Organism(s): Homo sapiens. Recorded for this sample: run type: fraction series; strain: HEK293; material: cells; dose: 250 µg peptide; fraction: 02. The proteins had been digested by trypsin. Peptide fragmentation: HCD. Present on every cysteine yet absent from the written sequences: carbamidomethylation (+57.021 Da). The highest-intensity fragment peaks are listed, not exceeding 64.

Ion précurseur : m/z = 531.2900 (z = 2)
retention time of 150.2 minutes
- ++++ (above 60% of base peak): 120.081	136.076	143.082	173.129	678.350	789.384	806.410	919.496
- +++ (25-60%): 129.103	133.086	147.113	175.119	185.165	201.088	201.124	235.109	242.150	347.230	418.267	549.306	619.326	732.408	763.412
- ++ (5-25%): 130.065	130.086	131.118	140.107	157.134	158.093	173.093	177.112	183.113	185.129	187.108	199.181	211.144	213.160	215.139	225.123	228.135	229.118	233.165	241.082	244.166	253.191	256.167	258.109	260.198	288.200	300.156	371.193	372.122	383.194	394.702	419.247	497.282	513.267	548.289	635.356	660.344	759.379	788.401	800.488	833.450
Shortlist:
* [Carbamyl]-VLQEMASLK (good, 90%)
PTMs: carbamylation on the N-terminus
Chemical formula: C45H80N12O15S
Matched intensity: 44%
Source protein: Putative ATP-dependent RNA helicase DHX57 (DHX57, Q6P158)
Position in protein: 1155-1163
Species: Homo sapiens
Neutral mass: 1060.565 Da
Fragment annotation: y1 (147.113) | y2 (260.198) | y3 (347.230) | y4 (418.267) | y5 (549.306) | y6 (678.350) | y7 (806.410) | y8 (919.496) | b1 (143.082) | b2 (256.167) | b4 (513.267) | y1-18 (129.103) | y1-17 (130.086) | y4-17^2 (201.124) | y6-18 (660.344) | y7-18 (788.401) | y7-17 (789.384) | y7-18^2 (394.702) | internal-LQE (371.193)
Looks chimeric with: TVAEVQETLAEMIR (3+, m/z 530.61): y1 (175.119) | y3 (419.247) | y4 (548.289) | y5 (619.326) | y6 (732.408)